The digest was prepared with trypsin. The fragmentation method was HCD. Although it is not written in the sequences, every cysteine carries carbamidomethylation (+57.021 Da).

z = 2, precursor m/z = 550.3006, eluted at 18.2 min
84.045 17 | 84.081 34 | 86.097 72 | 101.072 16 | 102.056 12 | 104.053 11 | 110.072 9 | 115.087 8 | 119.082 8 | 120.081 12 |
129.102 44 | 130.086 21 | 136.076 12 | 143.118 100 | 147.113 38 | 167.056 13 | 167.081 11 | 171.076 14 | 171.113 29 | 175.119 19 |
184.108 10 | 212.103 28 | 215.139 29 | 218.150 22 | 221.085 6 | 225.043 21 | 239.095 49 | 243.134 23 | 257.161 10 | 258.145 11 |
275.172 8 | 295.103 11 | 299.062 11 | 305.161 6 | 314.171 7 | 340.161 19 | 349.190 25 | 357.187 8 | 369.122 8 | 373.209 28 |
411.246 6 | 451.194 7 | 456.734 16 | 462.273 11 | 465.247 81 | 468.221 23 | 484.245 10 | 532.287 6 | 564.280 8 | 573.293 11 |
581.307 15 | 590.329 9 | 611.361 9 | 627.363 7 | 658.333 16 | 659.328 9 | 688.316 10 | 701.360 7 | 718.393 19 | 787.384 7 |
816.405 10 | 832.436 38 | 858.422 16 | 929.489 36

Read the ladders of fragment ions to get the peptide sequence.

The 2+ precursor ion, m/z 550.3006, has neutral mass 1098.587 Da.

y ladder, starting at 19.018 for water plus a proton, read from the C-terminus:
y1 147.113: +128.095 = K
y2 218.150: +71.037 = A
y3 349.190: +131.040 = M
y4 462.273: +113.083 = L/I
y5 590.329: +128.056 = Q
y6 718.393: +128.064 = Q
y7 832.436: +114.043 = N
y8 929.489: +97.053 = P
Last y ion to MH+: 170.10 = tentatively A + V, or G + L/I, order unknown

Combined: [gap 170.10]PNQQLMAK. These steps give only the mass of each gap. Leu and Ile weigh the same, so both are written L.

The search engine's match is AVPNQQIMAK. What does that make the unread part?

170.10 Da is AV, whose residues add up to 170.106.
Its calculated mass is 1098.586 Da, and the precursor gives 1098.587.

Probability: 99%
Annotation: {"84.05": "immonium Q-NH3", "84.08": "immonium K-NH3", "86.10": "immonium L/I", "101.07": "immonium Q", "104.05": "immonium M", "129.10": "y1-H2O", "130.09": "y1-NH3", "143.12": "a2", "147.11": "y1", "171.11": "b2", "184.11": "int. PN-CO", "212.10": "int. PN", "218.15": "y2", "340.16": "int. PNQ", "349.19": "y3", "456.73": "y8-NH3^2+", "462.27": "y4", "465.25": "y8^2+", "468.22": "int. PNQQ", "581.31": "int. PNQQI", "590.33": "y5", "701.36": "y6-NH3", "718.39": "y6", "832.44": "y7", "929.49": "y8"}